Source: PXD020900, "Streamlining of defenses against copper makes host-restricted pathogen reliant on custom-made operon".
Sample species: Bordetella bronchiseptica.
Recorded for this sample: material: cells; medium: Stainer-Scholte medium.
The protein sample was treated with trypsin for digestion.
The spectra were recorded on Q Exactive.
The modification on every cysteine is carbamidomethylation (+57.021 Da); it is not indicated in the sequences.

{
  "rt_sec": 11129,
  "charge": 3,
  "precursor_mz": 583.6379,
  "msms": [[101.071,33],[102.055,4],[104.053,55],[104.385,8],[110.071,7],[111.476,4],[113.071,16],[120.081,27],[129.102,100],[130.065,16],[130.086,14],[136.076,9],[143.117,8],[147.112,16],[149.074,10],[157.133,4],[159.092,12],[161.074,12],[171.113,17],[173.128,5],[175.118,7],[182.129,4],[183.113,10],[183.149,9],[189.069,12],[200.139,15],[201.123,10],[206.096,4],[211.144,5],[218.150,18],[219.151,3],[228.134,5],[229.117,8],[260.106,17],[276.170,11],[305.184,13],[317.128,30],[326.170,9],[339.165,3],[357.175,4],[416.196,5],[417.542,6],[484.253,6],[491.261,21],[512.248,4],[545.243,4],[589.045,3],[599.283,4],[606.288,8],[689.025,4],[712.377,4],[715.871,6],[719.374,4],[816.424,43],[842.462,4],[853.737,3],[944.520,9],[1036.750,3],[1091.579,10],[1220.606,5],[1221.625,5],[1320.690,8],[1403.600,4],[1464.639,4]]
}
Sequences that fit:
  LGMQVEFKPIDWSAK	very strong, 99%
Mods: none
Error: -2.8 ppm
Bonds covered: 10 of 14
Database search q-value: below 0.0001
Source protein: ABC transporter, phosphonate, periplasmic substrate-binding protein (L490_2609, A0ABR4RD72)
Neutral mass: 1747.892 Da
Residues the ladder does not order: L1-G2, M3-E6
What each peak is: 101.07 (imm. Q), 102.06 (imm. E), 104.05 (imm. M), 120.08 (imm. F), 129.10 (y1-H2O), 130.09 (y1-NH3), 143.12 (a2), 147.11 (y1), 159.09 (imm. W), 171.11 (b2), 200.14 (y2-H2O), 201.12 (y2-NH3), 218.15 (y2), 305.18 (y3), 317.13 (internal GMQ), 326.17 (internal PID), 339.17 (internal QVE-H2O), 357.18 (internal QVE), 416.20 (internal GMQV), 491.26 (y4), 512.25 (internal PIDW), 599.28 (internal PIDWS), 606.29 (y5), 715.87 (y12-NH3^2), 719.37 (y6), 816.42 (y7), 944.52 (y8), 1091.58 (y9)